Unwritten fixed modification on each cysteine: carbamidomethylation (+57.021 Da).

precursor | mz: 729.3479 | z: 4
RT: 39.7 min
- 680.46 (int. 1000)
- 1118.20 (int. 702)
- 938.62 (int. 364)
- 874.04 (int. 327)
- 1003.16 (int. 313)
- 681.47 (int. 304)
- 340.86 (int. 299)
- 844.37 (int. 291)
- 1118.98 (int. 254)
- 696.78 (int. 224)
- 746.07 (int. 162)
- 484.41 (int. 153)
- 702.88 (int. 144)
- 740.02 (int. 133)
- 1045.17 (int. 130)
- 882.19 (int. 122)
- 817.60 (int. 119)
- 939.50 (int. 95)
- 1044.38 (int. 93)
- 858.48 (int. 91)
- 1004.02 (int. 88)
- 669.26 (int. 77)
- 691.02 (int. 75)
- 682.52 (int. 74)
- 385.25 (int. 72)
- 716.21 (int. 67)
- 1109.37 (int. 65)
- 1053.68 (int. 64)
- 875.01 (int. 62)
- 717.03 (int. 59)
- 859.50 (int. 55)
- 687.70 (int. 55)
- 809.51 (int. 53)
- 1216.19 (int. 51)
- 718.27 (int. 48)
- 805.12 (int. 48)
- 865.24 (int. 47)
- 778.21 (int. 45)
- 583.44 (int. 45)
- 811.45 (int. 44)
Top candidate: RNPWSDDESKSESDLEETEPVVIPR, probability 0.90
Chemical formula: C123H192N34O48
Calculated monoisotopic mass: 2913.3628 Da
Error: -0.1 ppm
From protein: DNA topoisomerase 2-beta (TOP2B, Q02880)
Organism: Homo sapiens
Assigned peaks: 340.86 [y6(2+)] | 385.25 [y3] | 484.41 [y4] | 583.44 [y5] | 680.46 [y6] | 681.47 [y6 M+1] | 702.88 [b18(3+)] | 716.21 [b12(2+)] | 746.07 [b19(3+)] | 778.21 [b20(3+)] | 809.51 [y7] | 817.60 [b14(2+)] | 874.04 [b15(2+)] | 882.19 [y23(3+) or b23(3+)] | 938.62 [b16(2+)] | 1003.16 [b17(2+)] | 1044.38 [b18-18(2+)] | 1053.68 [b18(2+)] | 1118.20 [b19(2+)] | 1216.19 [b21(2+)]

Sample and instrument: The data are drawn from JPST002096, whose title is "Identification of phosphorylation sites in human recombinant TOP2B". The sample was sourced from Homo sapiens. The sample: strain: HEK293 (protein source); material: recombinant deubiquitinated TOP2B protein, gel band; treatment: ERK2 kinase; method: nano C18 LC-MS/MS, LTQ-Orbitrap Velos Pro, CID top-10. The digesting enzyme was trypsin. The spectra were recorded with CID fragmentation. The fragment scans are low resolution (about ±0.5 m/z).